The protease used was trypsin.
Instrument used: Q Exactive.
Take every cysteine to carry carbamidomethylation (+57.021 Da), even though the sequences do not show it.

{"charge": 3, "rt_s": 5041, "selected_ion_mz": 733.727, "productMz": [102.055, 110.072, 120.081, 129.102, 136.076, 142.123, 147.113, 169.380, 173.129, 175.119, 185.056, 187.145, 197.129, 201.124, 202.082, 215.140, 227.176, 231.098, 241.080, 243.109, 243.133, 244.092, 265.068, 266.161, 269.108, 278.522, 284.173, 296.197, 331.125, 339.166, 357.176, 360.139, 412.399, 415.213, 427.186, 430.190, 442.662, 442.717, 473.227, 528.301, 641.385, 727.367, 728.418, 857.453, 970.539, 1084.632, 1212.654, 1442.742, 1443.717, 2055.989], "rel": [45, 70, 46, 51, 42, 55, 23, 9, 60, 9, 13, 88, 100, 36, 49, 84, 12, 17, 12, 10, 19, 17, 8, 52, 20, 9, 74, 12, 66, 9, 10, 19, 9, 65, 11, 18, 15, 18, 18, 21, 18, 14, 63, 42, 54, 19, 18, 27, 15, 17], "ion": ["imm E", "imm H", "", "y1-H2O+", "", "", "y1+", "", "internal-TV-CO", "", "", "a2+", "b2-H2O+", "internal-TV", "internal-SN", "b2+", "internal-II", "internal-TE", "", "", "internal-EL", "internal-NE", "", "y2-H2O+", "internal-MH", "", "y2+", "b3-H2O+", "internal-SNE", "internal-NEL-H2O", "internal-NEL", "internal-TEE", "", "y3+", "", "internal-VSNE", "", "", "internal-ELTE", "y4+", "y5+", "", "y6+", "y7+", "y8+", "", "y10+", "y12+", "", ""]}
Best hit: ITVSNELTEEIIESLLMHK (prob. 0.99)
Molecular formula: C96H163N23O33S; Calculated monoisotopic mass: 2198.1504 Da; Matched intensity: 79%; Bonds covered: 11 of 18; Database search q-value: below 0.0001; Measured neutral mass: 2198.159 Da; Order taken from the database: I1-T2, V3-L7, T8-E9, E10-I11